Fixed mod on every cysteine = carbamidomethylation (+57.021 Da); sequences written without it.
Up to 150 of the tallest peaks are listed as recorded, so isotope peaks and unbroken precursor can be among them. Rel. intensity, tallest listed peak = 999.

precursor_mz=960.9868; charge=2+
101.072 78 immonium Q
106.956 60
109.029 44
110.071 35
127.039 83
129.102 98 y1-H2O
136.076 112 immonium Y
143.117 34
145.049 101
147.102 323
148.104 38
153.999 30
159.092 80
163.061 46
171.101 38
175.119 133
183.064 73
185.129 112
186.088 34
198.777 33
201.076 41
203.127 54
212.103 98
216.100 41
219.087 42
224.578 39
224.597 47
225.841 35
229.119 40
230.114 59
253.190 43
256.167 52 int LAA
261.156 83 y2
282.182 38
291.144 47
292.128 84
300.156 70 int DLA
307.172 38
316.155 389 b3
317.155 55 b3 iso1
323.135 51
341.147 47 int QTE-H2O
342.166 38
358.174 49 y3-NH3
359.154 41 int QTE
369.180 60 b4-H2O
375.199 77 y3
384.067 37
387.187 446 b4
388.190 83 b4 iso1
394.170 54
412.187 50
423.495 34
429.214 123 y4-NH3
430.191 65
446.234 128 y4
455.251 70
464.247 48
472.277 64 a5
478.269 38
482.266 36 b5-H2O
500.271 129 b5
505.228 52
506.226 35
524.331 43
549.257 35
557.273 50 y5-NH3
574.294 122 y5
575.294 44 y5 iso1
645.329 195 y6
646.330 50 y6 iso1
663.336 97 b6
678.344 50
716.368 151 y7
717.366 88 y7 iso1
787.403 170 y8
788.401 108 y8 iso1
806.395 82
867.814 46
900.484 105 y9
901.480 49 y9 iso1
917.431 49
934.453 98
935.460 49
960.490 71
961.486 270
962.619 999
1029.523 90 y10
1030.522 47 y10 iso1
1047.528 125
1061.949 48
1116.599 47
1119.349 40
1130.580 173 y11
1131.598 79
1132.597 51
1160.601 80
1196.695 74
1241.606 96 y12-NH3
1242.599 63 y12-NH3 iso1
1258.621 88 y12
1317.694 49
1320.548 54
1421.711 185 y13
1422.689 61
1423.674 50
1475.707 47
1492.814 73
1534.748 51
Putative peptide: SDLALYQTELAAAQANNK [99%]
Modified residues: none; Chemical formula: C82H133N23O30; Monoisotopic mass: 1919.9589 Da; Precursor error: +0.1 ppm; Bond coverage: 14 of 17; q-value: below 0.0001; Measured neutral mass: 1919.959 Da; Order not shown by the fragments: S1-L3, N17-K18

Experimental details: This one is from Chlamydomonas reinhardtii. Sample details: strain: 21gr (CC-1690, mt+); genotype: wild type; material: cilia. enzyme=trypsin. Fragment spectra were generated by HCD and measured on Q Exactive HF.